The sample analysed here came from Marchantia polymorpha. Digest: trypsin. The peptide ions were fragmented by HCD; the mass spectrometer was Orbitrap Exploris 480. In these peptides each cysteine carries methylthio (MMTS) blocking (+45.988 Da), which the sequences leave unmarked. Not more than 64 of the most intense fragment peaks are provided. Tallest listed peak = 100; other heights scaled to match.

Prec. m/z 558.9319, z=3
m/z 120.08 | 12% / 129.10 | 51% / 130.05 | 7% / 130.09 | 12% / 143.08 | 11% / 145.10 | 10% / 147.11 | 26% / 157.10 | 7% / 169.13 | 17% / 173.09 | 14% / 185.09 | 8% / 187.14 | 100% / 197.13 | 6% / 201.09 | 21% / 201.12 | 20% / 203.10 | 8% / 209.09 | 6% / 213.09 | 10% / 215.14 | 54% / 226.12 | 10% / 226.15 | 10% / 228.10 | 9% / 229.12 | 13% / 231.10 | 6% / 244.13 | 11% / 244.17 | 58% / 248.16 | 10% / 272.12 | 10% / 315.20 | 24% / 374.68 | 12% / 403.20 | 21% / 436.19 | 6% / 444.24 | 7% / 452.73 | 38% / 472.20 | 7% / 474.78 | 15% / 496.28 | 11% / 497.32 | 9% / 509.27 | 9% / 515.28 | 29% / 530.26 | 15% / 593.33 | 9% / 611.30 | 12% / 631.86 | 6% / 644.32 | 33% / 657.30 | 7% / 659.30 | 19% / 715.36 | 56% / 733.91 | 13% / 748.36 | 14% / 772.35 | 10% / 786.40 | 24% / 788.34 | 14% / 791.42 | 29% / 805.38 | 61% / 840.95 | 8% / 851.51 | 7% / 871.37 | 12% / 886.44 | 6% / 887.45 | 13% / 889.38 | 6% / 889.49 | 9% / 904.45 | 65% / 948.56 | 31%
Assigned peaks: 129.10 y1-H2O, 130.09 y1-NH3, 147.11 y1, 226.12 b2-H2O, 226.15 y2-H2O, 244.13 b2, 244.17 y2, 272.12 internal AAE, 315.20 y3, 436.19 b9-H2O++, 444.24 y4, 472.20 b10-NH3++, 515.28 y5, 530.26 b6, 644.32 y6, 659.30 b7, 715.36 y7, 786.40 y8, 788.34 b8, 871.37 b9-H2O, 887.45 y9
Best match: DKSAGAEETAAEAEAPK
Estimated confidence: 0.99
Calculated monoisotopic mass: 1673.7744 Da; Share of listed intensity explained: 37%; Neutral mass: 1673.774 Da